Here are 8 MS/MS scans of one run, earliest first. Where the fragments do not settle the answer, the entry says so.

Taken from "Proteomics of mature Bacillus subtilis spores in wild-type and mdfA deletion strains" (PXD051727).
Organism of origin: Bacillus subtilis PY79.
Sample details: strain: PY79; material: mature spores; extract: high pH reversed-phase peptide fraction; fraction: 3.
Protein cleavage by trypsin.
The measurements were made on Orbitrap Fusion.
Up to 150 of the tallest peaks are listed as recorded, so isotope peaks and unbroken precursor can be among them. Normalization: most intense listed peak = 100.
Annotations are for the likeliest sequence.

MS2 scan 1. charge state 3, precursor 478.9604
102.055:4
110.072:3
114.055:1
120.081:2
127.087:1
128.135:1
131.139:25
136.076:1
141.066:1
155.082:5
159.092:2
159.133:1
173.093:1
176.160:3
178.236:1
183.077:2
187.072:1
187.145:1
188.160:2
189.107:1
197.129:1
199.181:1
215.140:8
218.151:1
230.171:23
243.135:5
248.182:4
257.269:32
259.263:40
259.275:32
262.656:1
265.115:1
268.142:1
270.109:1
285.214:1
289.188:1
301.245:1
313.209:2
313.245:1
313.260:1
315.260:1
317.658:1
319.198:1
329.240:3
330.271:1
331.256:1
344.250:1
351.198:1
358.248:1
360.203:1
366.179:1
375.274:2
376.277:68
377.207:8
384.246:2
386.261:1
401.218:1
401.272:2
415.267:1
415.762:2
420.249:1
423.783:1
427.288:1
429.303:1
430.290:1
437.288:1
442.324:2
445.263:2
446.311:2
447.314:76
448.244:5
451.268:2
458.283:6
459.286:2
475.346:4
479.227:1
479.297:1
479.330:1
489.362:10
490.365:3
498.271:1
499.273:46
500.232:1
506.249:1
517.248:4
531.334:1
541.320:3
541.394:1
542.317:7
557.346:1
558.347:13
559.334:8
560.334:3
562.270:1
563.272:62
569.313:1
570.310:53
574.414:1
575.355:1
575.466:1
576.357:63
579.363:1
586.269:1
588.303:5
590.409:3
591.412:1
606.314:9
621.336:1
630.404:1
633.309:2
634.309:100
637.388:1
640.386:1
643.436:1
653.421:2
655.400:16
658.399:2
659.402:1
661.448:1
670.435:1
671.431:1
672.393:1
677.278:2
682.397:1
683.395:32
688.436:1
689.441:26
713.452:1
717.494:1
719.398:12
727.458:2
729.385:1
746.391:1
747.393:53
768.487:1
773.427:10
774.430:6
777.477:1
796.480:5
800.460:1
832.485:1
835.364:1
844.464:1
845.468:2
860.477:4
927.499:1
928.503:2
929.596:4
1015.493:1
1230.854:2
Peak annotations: 376.277 y1, 489.362 y2, 590.409 y3, 661.448 y4, 329.240 b1, 458.283 b2, 559.334 b3, 658.399 b4, 773.427 b5, 844.464 b6, 643.436 y4-18, 541.320 b3-18, 640.386 b4-18, 927.499 b7-18, 301.245 a1, 430.290 a2, 531.334 a3, 630.404 a4, 102.055 immonium E, 230.171 intact tag, 128.135 reporter ion, 131.139 reporter ion, 459.286 b2 M+1, 490.365 y2 M+1, 560.334 b3 M+1, 591.412 y3 M+1, 659.402 b4 M+1, 774.430 b5 M+1, 845.468 b6 M+1, 928.503 b7-18 M+1
Assignment: (tmt)-VETVDATLK(tmt) via the M+1 peak (prob. 0.90)

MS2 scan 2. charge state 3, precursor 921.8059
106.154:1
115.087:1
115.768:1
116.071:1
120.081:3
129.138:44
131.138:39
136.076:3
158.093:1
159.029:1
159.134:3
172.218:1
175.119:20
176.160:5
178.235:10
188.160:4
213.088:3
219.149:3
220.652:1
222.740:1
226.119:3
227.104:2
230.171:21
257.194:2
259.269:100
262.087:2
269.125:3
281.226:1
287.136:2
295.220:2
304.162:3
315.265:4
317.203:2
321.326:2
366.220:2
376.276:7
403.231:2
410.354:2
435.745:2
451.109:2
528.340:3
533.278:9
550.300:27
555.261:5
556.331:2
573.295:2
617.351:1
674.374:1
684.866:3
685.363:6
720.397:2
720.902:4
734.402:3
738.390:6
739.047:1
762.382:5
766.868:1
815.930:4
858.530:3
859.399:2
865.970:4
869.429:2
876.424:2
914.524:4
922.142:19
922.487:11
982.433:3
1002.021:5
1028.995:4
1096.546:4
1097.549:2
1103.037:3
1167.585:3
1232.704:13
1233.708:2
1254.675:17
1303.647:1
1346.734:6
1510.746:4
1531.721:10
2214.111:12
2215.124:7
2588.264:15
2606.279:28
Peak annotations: 175.119 y1, 304.162 y2, 403.231 y3, 550.300 y4, 762.382 y6, 876.424 y7, 869.429 y15^2, 317.203 b1, 555.261 b3, 1254.675 b7, 684.866 b8^2, 734.402 b9^2, 815.930 b10^2, 2214.111 b16, 158.093 y1-17, 287.136 y2-17, 533.278 y4-17, 859.399 y7-17, 120.081 immonium F, 136.076 immonium Y, 230.171 intact tag, 129.138 reporter ion, 131.138 reporter ion, 2215.124 b16 M+1
Assignment: (tmt)-STDK(tmt)NIDNVYVSANPDFVER with a sodium ion in place of a proton (+21.982 Da) (unlocalised) (prob. 0.90)

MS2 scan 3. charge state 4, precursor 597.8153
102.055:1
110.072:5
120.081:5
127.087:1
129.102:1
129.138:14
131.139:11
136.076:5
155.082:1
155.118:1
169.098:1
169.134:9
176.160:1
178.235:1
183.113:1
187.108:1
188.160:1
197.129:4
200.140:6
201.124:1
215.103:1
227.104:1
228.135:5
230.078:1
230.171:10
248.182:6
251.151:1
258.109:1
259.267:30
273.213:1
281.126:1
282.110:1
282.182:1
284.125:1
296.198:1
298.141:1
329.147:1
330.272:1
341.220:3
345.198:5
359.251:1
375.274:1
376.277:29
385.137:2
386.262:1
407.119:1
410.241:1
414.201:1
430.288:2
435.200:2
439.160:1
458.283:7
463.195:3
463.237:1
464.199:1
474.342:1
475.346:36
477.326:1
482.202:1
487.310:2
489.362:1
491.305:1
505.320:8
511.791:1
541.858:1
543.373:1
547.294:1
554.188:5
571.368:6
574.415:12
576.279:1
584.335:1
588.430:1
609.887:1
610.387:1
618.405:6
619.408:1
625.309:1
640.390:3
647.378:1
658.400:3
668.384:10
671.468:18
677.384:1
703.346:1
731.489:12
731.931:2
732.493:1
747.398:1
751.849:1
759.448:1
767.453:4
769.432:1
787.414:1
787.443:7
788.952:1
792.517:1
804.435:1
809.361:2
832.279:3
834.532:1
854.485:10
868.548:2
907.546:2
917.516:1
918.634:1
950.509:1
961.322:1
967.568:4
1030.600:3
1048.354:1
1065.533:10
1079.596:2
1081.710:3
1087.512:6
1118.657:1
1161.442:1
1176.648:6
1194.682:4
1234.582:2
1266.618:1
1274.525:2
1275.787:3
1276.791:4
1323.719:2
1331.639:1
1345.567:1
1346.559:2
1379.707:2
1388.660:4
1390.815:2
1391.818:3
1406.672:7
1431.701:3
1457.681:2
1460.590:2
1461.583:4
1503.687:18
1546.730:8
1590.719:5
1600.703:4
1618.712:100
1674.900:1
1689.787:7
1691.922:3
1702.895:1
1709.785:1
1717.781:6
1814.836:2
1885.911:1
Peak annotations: 376.277 y1, 475.346 y2, 574.415 y3, 671.468 y4, 345.198 b1, 458.283 b2, 571.368 b3, 658.400 b4, 787.443 b5, 950.509 b6, 1087.512 b7, 1234.582 b8, 1331.639 b9, 1388.660 b10, 1503.687 b11, 1618.712 b12, 1717.781 b13, 1814.836 b14, 359.251 y1-17, 640.390 b4-18, 769.432 b5-18, 1600.703 b12-18, 430.288 a2, 543.373 a3, 759.448 a5, 1590.719 a12, 1689.787 a13, 127.087 internal PG-28, 155.082 internal PG, 169.134 internal VP-28, 183.113 internal LS-18, 187.108 internal DV-28, 197.129 internal VP, 201.124 internal LS, 215.103 internal DV, 296.198 internal VPV, 385.137 internal PGDD, 439.160 internal D(na)FPG, 102.055 immonium E, 120.081 immonium F, 136.076 immonium Y, 230.171 intact tag, 129.138 reporter ion, 131.139 reporter ion
Assignment: (tmt)-DLLSEYDFPGDDVPVVK(tmt) plus a sodium ion in place of a proton (+21.982 Da), site not determined (prob. 0.90)

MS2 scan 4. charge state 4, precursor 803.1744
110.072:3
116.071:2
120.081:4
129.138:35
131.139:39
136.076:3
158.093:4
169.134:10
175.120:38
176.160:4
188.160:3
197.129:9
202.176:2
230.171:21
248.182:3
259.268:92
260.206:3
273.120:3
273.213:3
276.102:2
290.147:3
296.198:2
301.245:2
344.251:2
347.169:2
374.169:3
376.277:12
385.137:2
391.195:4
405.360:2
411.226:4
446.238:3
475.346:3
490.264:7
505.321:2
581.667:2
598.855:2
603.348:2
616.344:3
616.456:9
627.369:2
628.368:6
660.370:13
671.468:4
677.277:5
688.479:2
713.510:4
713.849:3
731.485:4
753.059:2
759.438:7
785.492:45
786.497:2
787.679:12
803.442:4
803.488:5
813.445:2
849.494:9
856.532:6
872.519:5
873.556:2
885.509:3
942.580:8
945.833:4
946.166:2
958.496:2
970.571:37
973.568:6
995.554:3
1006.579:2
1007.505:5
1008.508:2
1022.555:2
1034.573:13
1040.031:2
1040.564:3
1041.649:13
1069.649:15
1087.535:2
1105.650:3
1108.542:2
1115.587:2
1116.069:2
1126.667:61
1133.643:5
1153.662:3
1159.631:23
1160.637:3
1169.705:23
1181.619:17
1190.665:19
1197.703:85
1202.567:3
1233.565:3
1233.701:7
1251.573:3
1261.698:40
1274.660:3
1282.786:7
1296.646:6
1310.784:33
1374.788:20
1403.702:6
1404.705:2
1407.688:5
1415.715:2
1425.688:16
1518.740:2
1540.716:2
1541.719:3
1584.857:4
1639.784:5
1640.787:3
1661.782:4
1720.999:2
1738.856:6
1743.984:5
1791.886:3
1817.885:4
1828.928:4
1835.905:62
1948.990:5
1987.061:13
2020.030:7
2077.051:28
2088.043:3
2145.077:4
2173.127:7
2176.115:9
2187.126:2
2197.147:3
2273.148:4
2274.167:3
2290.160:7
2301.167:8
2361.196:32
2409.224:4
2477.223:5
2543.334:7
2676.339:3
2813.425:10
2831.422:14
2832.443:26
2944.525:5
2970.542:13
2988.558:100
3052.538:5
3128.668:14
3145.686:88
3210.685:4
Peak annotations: 175.120 y1, 290.147 y2, 391.195 y3, 490.264 y4, 603.348 y5, 660.370 y6, 759.438 y7, 872.519 y8, 973.568 y9, 1159.631 y11, 1296.646 y12, 1425.688 y13, 1540.716 y14, 1639.784 y15, 1738.856 y16, 1835.905 y17, 1948.990 y18, 2020.030 y19, 2077.051 y20, 2176.115 y21, 2290.160 y22, 2361.196 y23, 849.494 b3, 1034.573 b5, 1133.643 b6, 1190.665 b7, 1261.698 b8, 1374.788 b9, 158.093 y1-17, 273.120 y2-17, 374.169 y3-17, 1407.688 y13-18, 1817.885 y17-18, 2273.148 y22-17, 785.492 b3-64, 856.532 b4-64, 970.571 b5-64, 1069.649 b6-64, 1126.667 b7-64, 1197.703 b8-64, 1310.784 b9-64, 1720.999 b13-64, 1987.061 b15-64, 2173.127 b17-64, 2274.167 b18-64, 2543.334 b21-64, 1006.579 a5, 1105.650 a6, 1233.701 a8, 296.198 internal PVV, 411.226 internal PVVD, 677.277 internal PVVDED(na), 230.171 intact tag, 129.138 reporter ion, 131.139 reporter ion, 786.497 b3-64 M+1, 1160.637 y11 M+1, 1541.719 y14 M+1, 1640.787 y15 M+1
Assignment: (tmt)-M(ox)K(tmt)DANVGAIPVVDEDGETLVGIVTDR + a sodium ion in place of a proton (+21.982 Da) (site open) (prob. 0.90)

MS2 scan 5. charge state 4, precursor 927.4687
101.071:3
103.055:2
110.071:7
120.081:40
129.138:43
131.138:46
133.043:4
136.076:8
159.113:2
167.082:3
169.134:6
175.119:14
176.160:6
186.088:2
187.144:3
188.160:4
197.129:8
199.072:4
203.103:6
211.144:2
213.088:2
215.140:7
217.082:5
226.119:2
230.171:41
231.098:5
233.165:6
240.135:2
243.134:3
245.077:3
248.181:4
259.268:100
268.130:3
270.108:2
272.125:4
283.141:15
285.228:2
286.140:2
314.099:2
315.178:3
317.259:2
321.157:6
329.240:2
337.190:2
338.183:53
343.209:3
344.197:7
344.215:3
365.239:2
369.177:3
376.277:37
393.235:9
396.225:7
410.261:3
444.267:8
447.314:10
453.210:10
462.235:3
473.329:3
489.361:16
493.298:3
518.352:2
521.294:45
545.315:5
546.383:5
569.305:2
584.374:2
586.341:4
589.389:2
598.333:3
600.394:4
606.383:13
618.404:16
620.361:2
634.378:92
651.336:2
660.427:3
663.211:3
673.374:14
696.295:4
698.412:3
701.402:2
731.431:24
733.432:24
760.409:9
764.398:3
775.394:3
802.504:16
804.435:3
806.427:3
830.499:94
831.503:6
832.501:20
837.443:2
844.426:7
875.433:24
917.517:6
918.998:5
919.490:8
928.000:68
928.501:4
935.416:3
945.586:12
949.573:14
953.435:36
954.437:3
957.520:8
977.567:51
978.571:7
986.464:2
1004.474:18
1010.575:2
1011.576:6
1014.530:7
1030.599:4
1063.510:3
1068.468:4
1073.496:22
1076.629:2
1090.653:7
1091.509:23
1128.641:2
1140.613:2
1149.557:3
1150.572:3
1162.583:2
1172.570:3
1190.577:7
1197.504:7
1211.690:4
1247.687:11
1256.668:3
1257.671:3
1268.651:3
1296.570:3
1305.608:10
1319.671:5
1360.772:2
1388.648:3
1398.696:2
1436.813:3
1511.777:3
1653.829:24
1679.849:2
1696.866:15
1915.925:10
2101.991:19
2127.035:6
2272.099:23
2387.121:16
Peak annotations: 175.119 y1, 338.183 y2, 453.210 y3, 696.295 y5, 953.435 y8, 1068.468 y9, 1197.504 y10, 1296.570 y11, 1653.829 y12, 1915.925 y14, 2101.991 y16, 2272.099 y18, 2387.121 y19, 393.235 b1, 521.294 b2, 634.378 b3, 731.431 b4, 830.499 b5, 977.567 b6, 1090.653 b7, 321.157 y2-17, 935.416 y8-18, 365.239 a1, 493.298 a2, 606.383 a3, 802.504 a5, 949.573 a6, 169.134 internal PV-28, 187.144 internal IT-28, 197.129 internal PV, 203.103 internal TE-28, 211.144 internal LP, 213.088 internal TE-18, 215.140 internal IT, 217.082 internal EN(deam)-28, 231.098 internal TE, 245.077 internal EN(deam), 286.140 internal N(deam)GL, 344.197 internal PVF, 620.361 internal FDK(tmt), 701.402 internal DK(tmt)VE, 101.071 immonium Q, 120.081 immonium F, 136.076 immonium Y, 230.171 intact tag, 129.138 reporter ion, 131.138 reporter ion, 831.503 b5 M+1, 954.437 y8 M+1, 978.571 b6 M+1
Assignment: (tmt)-YQLPVFITEN(deam)GLGEFDK(tmt)VEDGTVQDDYR (prob. 0.90)

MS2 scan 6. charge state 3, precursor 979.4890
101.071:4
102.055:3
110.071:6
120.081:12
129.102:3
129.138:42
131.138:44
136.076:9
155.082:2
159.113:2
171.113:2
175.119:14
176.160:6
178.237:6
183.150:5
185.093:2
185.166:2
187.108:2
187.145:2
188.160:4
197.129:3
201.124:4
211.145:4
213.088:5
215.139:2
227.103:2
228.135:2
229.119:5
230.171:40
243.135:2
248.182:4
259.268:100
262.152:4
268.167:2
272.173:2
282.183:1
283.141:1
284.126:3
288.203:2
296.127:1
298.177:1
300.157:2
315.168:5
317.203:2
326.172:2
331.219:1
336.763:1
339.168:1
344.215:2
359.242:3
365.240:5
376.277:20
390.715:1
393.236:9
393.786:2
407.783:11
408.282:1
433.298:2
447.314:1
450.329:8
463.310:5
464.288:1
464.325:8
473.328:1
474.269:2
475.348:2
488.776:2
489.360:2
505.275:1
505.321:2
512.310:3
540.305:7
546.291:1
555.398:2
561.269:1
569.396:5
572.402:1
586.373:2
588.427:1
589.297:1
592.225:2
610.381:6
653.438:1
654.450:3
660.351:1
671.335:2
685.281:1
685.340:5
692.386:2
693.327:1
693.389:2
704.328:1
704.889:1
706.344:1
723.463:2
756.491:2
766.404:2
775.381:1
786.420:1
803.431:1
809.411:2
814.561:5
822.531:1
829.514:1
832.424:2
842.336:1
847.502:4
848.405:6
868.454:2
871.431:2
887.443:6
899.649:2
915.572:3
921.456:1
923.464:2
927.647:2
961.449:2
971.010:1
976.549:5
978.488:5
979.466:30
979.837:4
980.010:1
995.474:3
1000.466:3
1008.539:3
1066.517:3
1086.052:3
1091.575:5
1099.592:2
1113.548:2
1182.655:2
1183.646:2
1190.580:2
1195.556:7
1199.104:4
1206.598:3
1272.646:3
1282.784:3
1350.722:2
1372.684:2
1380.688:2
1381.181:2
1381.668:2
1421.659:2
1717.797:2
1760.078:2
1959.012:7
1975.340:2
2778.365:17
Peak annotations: no ion series assigned
Assignment: no peptide assigned

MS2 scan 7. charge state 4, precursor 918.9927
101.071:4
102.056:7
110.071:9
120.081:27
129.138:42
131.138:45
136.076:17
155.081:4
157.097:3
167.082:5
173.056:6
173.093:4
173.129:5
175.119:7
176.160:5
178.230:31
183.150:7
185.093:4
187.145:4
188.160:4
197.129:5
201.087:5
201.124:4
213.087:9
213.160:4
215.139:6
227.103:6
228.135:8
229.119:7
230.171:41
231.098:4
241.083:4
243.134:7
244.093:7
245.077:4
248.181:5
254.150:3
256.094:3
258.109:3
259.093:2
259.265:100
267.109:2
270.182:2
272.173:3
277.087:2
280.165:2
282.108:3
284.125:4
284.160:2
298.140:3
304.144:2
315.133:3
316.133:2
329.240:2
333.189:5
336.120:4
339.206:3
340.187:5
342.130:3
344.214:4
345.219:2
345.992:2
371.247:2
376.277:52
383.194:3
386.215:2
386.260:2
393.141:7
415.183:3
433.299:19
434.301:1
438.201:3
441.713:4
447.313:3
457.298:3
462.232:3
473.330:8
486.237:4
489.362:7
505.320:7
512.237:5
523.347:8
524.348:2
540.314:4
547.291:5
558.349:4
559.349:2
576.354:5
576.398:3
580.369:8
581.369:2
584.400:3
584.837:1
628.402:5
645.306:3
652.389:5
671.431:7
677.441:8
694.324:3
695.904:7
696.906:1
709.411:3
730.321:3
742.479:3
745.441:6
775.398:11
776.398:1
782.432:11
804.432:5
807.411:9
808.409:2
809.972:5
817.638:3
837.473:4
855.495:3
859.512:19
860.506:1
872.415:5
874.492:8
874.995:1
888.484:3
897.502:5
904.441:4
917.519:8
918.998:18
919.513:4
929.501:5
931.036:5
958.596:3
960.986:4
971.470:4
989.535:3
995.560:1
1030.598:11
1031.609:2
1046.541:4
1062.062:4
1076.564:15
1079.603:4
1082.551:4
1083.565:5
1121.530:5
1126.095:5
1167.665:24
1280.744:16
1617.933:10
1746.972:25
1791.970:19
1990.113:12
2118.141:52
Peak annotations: 376.277 y1, 523.347 y2, 652.389 y3, 1082.551 y7, 1079.603 b5, 540.314 b5^2, 695.904 b8^2, 745.441 b9^2, 1617.933 b10, 1746.972 b11, 2118.141 b14, 101.071 immonium Q, 102.056 immonium E, 120.081 immonium F, 136.076 immonium Y, 230.171 intact tag, 129.138 reporter ion, 131.138 reporter ion, 524.348 y2 M+1
Assignment: (tmt)-EEAYK(tmt)PLTVQELEEMLNITEAEEFK(tmt) via the M+2 peak (prob. 0.85) / none of these (prob. 0.15)

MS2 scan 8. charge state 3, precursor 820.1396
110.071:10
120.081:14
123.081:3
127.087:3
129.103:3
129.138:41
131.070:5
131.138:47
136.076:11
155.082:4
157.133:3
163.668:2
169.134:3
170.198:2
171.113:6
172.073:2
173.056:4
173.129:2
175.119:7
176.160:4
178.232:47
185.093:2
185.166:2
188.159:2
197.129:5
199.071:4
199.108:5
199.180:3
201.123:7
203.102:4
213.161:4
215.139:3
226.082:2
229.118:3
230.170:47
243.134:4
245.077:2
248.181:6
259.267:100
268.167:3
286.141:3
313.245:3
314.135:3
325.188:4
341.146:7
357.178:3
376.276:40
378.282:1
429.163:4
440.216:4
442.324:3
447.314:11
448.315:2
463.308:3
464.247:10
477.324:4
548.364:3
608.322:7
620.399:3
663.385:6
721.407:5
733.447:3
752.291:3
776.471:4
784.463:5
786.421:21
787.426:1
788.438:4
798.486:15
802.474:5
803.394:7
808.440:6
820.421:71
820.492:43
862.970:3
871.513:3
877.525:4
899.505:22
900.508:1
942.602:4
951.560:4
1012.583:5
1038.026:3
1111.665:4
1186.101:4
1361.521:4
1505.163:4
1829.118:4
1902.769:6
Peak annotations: 376.276 y1, 447.314 y2, 548.364 y3, 663.385 y4, 776.471 y5, 877.525 y6, 442.324 b2, 786.421 b5, 899.505 b6, 1012.583 b7, 1111.665 b8, 871.513 a6, 230.170 intact tag, 129.138 reporter ion, 131.138 reporter ion, 448.315 y2 M+1, 787.426 b5 M+1, 900.508 b6 M+1
Assignment: (tmt)-VIDNN(deam)IIVLEDLTLDTAK(tmt) (prob. 0.60) / (tmt)-VIDN(deam)NIIVLEDLTLDTAK(tmt) (prob. 0.35)